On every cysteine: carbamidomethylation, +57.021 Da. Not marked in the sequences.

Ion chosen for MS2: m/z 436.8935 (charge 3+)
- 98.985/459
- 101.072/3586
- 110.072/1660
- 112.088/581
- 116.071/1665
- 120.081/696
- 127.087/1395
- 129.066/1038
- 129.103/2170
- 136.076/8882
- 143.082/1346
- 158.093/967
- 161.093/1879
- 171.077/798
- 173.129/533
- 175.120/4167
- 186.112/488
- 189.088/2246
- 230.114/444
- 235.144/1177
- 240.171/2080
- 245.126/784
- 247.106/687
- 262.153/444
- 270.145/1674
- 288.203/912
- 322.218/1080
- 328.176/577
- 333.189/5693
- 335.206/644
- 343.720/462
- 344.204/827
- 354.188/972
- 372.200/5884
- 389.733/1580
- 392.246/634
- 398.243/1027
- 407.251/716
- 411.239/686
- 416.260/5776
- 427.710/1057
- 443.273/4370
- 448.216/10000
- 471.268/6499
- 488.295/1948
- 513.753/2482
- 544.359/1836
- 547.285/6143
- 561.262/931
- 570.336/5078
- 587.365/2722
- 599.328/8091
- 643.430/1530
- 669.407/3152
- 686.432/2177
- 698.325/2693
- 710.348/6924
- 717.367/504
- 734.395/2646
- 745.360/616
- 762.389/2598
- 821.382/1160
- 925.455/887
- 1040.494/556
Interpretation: RGGTVQYVDASR - very strong
Elemental formula: C54H89N19O19
Calculated mass: 1307.6582 Da
Intensity explained: 56%
Measured neutral mass: 1307.659 Da
Residues whose order the peaks leave open: R1-T4
Identified fragments: 448.216 is y4, 136.076 is imm Y, 599.328 is b6, 710.348 is y6, 471.268 is b5, 547.285 is y5, 372.200 is b4, 333.189 is y3, 443.273 is a5, 175.120 is y1, 101.072 is imm Q, 734.395 is a7, 762.389 is b7, 821.382 is y7-NH3, 354.188 is b4-H2O, 158.093 is y1-NH3, 344.204 is a4, 245.126 is y2-NH3, 745.360 is b7-NH3, 112.088 is imm R-NH3, 262.153 is y2

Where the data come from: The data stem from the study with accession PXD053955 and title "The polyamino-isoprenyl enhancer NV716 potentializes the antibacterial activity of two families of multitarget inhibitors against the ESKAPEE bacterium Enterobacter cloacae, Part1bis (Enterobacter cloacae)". The sample analysed here came from Enterobacter cloacae. Experimental condition: strain: ATCC 23355; material: cell lysate; extract: streptavidin enrichment of click-labelled proteins. Peptides were generated by digestion with trypsin. These spectra were measured on Q Exactive Plus. The software merged each recognised isotope cluster into one peak at charge 1.